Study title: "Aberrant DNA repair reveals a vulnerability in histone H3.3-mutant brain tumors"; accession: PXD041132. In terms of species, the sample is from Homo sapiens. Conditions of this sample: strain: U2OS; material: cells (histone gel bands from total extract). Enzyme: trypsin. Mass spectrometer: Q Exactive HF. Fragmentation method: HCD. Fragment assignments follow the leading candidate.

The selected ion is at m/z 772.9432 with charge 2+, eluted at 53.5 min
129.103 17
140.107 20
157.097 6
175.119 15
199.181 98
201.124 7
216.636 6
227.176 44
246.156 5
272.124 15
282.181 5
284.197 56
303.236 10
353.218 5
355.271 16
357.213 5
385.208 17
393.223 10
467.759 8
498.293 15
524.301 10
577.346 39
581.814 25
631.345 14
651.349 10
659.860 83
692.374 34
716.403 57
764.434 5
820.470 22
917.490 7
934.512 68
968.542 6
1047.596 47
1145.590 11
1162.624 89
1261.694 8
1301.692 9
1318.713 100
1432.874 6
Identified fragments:
y(1)+ +R 175.119
y(2)+ +A 246.156
y(3)+ +F 393.223
y(4)+ +K[+56.0262] 577.346
y(5)+ +D 692.374
y(6)+ +K 820.470
y(7)+ +N 934.512
y(7)++ 467.759
y(8)+ +I 1047.596
y(8)++ 524.301
y(9)+ +D 1162.624
y(9)++ 581.814
y(10)+ +V 1261.694
y(10)++ 631.345
y(11)+ +G 1318.713
y(11)++ 659.860
y(12)++ +I 716.403
b(2)+ +II 227.176
b(3)+ +G 284.197
b(5)+ +VD 498.293
b(9)+ 968.542
y(7)-NH3+ 917.490
y(9)-NH3+ 1145.590
y(11)-NH3+ 1301.692
y(11)-NH3++ 651.349
a(2)+ 199.181
p-NH3++ 764.434
internal-GV-CO 129.103
internal-GV 157.097
internal-GVD 272.124
internal-IGVD 385.208
Peptide: IIGVDINKDK[+56.0262]FAR
Match confidence: 0.90
Elemental formula: C70H117N19O20
Calculated mass: 1543.8722 Da
Explained intensity: 92%
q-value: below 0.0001
Protein: Alcohol dehydrogenase class-3 (ADH5, P11766)
Taxon: Homo sapiens